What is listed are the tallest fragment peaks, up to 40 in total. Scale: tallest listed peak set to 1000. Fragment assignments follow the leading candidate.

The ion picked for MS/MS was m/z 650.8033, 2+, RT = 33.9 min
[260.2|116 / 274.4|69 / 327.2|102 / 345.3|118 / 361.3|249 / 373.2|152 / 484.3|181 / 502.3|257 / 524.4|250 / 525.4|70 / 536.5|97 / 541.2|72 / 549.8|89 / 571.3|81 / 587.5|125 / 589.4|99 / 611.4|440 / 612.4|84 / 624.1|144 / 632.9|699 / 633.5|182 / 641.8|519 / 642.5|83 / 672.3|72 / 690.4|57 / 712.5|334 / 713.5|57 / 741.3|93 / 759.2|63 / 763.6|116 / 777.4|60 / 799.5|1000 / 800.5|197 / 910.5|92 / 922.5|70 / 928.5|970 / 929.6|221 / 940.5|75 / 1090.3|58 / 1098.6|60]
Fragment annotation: 260.2 b3+ | 274.4 y2+ | 345.3 a4+ | 361.3 y3+ | 373.2 b4+ | 484.3 b5-H2O+ | 502.3 b5+ | 524.4 y4+ | 525.4 y4+ iso1 | 549.8 y10++ | 571.3 b6-H2O+ | 589.4 b6+ | 611.4 y5+ | 612.4 y5+ iso1 | 641.8 precursor-H2O++ | 672.3 b7-H2O+ | 690.4 b7+ | 712.5 y6+ | 713.5 y6+ iso1 | 777.4 b8+ | 799.5 y7+ | 800.5 y7+ iso1 | 910.5 y8-H2O+ | 922.5 b9-H2O+ | 928.5 y8+ | 929.6 y8+ iso1 | 940.5 b9+
Sequence: SDGLESTSYSVR
P(correct): 99%
PTMs: none; Molecular formula: C53H85N15O23; Mass error: -1.7 ppm; Cleavages seen: 9 of 11; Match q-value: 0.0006; Organism: Magallana gigas; Precursor neutral mass: 1299.592 Da; Stretches of unproven order: S1-D2, V11-R12

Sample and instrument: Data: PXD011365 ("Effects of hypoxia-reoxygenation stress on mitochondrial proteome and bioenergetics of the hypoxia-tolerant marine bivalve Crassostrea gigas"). Taxonomy: Magallana gigas. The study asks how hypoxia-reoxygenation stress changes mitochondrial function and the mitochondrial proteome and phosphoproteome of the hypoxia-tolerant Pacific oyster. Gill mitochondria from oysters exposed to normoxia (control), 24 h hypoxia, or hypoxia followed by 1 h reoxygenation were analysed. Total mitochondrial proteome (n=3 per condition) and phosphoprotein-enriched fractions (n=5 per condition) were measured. Recorded for this sample: material: gill mitochondria. The protein sample was treated with trypsin for digestion. Precursor fragmentation: CID. Fragment tolerance: 0.5 m/z.